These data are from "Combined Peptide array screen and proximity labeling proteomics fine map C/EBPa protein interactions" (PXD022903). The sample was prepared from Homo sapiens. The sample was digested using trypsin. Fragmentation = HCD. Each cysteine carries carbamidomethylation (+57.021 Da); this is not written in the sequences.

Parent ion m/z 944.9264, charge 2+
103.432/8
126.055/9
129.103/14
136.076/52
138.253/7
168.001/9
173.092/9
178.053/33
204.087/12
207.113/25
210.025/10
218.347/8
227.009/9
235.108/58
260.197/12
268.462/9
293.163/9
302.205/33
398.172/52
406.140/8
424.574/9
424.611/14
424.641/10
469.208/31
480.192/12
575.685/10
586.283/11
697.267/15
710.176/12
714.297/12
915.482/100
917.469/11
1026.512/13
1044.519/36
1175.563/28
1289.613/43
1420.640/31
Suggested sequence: AYYAMNMEPNSDELLK (99%)
PTMs: none | Cleavages seen: 8 of 15 | Neutral mass: 1887.838 Da | Stretches of unproven order: A1-Y2, P9-L14, L15-K16
Assigned peaks: y1-H2O = 129.103 | imm(Y) = 136.076 | a2 = 207.113 | b2 = 235.108 | y2 = 260.197 | b3 = 398.172 | b4 = 469.208 | int(YAMN) = 480.192 | b6-NH3 = 697.267 | b6 = 714.297 | y8 = 915.482 | y9-H2O = 1026.512 | y9 = 1044.519 | y10 = 1175.563 | y11 = 1289.613 | y12 = 1420.640